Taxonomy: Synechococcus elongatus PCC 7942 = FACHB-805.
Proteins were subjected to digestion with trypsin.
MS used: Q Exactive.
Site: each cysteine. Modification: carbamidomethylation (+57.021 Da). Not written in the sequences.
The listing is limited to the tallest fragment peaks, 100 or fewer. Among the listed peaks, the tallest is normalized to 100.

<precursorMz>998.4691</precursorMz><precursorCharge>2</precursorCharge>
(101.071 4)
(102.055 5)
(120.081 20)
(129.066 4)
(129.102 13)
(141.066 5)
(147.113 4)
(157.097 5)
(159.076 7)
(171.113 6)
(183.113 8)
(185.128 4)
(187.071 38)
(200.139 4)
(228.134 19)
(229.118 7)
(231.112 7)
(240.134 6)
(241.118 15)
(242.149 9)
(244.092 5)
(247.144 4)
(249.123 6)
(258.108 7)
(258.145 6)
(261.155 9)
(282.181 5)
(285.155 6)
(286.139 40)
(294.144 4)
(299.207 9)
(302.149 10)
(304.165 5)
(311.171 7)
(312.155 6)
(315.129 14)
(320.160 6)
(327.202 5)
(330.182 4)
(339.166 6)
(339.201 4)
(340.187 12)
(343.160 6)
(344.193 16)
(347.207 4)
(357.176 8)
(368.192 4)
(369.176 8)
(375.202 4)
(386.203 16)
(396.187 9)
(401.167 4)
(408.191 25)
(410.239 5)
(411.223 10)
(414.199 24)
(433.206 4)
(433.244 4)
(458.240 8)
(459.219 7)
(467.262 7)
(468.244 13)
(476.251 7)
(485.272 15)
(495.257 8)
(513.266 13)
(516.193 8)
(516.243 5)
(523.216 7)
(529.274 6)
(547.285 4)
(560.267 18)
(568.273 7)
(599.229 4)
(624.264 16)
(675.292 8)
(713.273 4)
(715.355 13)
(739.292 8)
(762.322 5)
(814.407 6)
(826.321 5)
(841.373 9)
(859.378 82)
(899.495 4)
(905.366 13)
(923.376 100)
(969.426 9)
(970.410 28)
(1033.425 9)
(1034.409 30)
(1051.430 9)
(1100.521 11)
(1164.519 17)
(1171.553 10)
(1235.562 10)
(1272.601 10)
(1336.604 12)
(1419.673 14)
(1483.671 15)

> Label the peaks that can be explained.
Q immonium = 101.071, E immonium = 102.055, F immonium = 120.081, internal AG = 129.066, y1-18 = 129.102, y1 = 147.113, internal GV = 157.097, a2 = 159.076, internal VA = 171.113, internal AI = 185.128, b2 = 187.071, internal VAG = 228.134, internal EV = 229.118, internal FT-18 = 231.112, internal IQ = 242.149, internal VF = 247.144, internal FT = 249.123, a3 = 258.145, y3 = 261.155, b3 = 286.139, internal FTA-18 = 302.149, internal GVF = 304.165, internal FTA = 320.160, internal VAGV = 327.202, b4-18 = 339.166, internal IQP = 339.201, y4-64 = 344.193, b4 = 357.176, internal AGVF = 375.202, a5 = 386.203, b5-18 = 396.187, internal PSDT = 401.167, y4 = 408.191, internal AIQP = 410.239, b5 = 414.199, internal FTAI = 433.244, y5-64 = 459.219, a6 = 485.272, b6-18 = 495.257, b6 = 513.266, internal PSDTD = 516.193, y5 = 523.216, y6-64 = 560.267, y6 = 624.264, y7-64 = 675.292, y7 = 739.292, y8-64 = 762.322, b9-18 = 814.407, y8 = 826.321, y9-64 = 859.378, y9-18 = 905.366, y9 = 923.376, y10-18 = 1033.425, y10-17 = 1034.409, y10 = 1051.430, y11-64 = 1100.521, y11 = 1164.519, y12-64 = 1171.553, y12 = 1235.562, y13-64 = 1272.601, y13 = 1336.604, y14-64 = 1419.673, y14 = 1483.671

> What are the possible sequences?
* GEVAGVFTAIQPSDTDM(+15.99)GGK: 99%